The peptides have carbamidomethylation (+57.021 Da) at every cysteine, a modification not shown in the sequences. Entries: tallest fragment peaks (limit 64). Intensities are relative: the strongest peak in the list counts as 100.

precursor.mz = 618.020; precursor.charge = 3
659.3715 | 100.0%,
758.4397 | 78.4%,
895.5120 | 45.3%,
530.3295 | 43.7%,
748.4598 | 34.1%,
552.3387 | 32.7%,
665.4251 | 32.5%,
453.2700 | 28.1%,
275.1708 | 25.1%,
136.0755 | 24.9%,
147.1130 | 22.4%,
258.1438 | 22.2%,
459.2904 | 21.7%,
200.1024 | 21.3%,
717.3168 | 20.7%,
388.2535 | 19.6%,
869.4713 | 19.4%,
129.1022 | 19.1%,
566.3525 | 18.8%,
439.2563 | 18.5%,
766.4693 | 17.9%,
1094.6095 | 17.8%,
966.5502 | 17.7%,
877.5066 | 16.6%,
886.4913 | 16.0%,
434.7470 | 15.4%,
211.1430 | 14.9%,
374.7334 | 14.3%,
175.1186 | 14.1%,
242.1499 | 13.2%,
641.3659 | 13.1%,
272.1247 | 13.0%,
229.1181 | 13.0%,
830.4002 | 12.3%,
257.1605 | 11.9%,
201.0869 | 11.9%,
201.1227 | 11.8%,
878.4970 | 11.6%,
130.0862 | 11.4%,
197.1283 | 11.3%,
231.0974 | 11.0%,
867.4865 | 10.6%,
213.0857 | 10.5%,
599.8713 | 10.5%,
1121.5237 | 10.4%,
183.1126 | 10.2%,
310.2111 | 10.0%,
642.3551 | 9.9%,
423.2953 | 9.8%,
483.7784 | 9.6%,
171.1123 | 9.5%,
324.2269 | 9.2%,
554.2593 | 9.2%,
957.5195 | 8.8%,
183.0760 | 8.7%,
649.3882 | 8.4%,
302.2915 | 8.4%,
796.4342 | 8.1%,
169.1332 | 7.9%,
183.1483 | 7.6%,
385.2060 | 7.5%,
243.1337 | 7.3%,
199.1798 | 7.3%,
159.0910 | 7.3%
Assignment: VPLIEITEAQVEAALQK, probability 90%; or PVLIEITEAQVEAALQK, probability 5%
Modified residues: none
Monoisotopic mass: 1851.0353 Da
Intensity explained: 79%
Backbone bonds with an ion: 15 of 16
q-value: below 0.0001
Organism: Ectocarpus siliculosus
Precursor neutral mass: 1851.038 Da
Labelled peaks (top candidate):
ion	m/z
y1-H2O	129.1022
y1-NH3	130.0862
y1	147.1130
a2	169.1332
internal-EA-H2O	183.0760
internal-PL-CO	183.1483
b2	197.1283
internal-AQ	200.1024
internal-EA	201.0869
internal-VE-CO	201.1227
internal-PL	211.1430
internal-TE-H2O	213.0857
internal-VE	229.1181
internal-TE	231.0974
internal-LQ	242.1499
internal-IE	243.1337
y2-H2O	257.1605
y2-NH3	258.1438
internal-EAA	272.1247
y2	275.1708
b3	310.2111
internal-PLI	324.2269
internal-EAAL	385.2060
y3	388.2535
b4	423.2953
y8-H2O 2+	434.7470
internal-PLIE	453.2700
y4	459.2904
y5	530.3295
b5	552.3387
internal-PLIEI	566.3525
y6-H2O	641.3659
y6	659.3715
b6	665.4251
b7-H2O	748.4598
y7	758.4397
b7	766.4693
y8-NH3	869.4713
b8-H2O	877.5066
y8	886.4913
b8	895.5120
b9	966.5502
b10	1094.6095

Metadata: Organism(s): Ectocarpus siliculosus. The sample: strain: Ec32; material: histones from isolated nuclei; extract: acid-extracted histones, SDS-PAGE gel band, protease digest. Enzymatic digestion was performed using trypsin. The spectra come from Q Exactive HF-X, and fragmentation was by HCD.